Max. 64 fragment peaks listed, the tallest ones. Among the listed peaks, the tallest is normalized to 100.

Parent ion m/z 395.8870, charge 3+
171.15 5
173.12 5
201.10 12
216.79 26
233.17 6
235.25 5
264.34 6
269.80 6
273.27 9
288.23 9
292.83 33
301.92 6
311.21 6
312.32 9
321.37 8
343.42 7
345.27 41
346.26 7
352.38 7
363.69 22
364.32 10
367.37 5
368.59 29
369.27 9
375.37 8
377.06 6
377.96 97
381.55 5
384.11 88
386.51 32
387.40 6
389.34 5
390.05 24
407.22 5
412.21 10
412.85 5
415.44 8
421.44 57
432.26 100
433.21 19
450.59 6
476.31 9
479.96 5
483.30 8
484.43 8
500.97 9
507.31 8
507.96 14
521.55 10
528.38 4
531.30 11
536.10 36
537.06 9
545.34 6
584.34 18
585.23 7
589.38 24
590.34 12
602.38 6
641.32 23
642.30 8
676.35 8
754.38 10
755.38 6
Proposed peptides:
* PHTFTGLSGLR (99%)
Mods: none | Formula: C53H84N16O15 | Theoretical neutral mass: 1184.6302 Da | Error: +7.5 ppm | Share of listed intensity explained: 55% | Bond coverage: 7 of 10 | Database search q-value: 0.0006 | Residues the ladder does not order: P1-H2, T3-F4, L10-R11
Assignments:
171.15 5 n/a
173.12 5 y3^2
201.10 12 n/a
216.79 26 y4^2
233.17 6 n/a
235.25 5 b2
264.34 6 n/a
269.80 6 n/a
273.27 9 y5^2
288.23 9 y2
292.83 33 b5^2
301.92 6 y6^2
311.21 6 n/a
312.32 9 b6-H2O^2
321.37 8 b6^2
343.42 7 n/a
345.27 41 y3
346.26 7 n/a
352.38 7 y7^2
363.69 22 n/a
364.32 10 n/a
367.37 5 n/a
368.59 29 n/a
369.27 9 n/a
375.37 8 n/a
377.06 6 n/a
377.96 97 b7^2
381.55 5 n/a
384.11 88 n/a
386.51 32 n/a
387.40 6 n/a
389.34 5 n/a
390.05 24 precursor-H2O^3
407.22 5 n/a
412.21 10 b8-H2O^2
412.85 5 n/a
415.44 8 n/a
421.44 57 b8^2
432.26 100 y4
433.21 19 y4 13C
450.59 6 n/a
476.31 9 y9^2
479.96 5 n/a
483.30 8 b4
484.43 8 n/a
500.97 9 n/a
507.31 8 n/a
507.96 14 n/a
521.55 10 n/a
528.38 4 n/a
531.30 11 n/a
536.10 36 n/a
537.06 9 n/a
545.34 6 y5
584.34 18 b5
585.23 7 b5 13C
589.38 24 n/a
590.34 12 n/a
602.38 6 y6
641.32 23 b6
642.30 8 b6 13C
676.35 8 n/a
754.38 10 b7
755.38 6 b7 13C

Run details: The sample: run type: standard; material: synthetic tryptic peptide pool. The instrument in this experiment was Orbitrap Fusion ETD; ions were fragmented by CID. Fragment masses are of low resolution, good to about 0.5 m/z. The peptides are synthetic standards.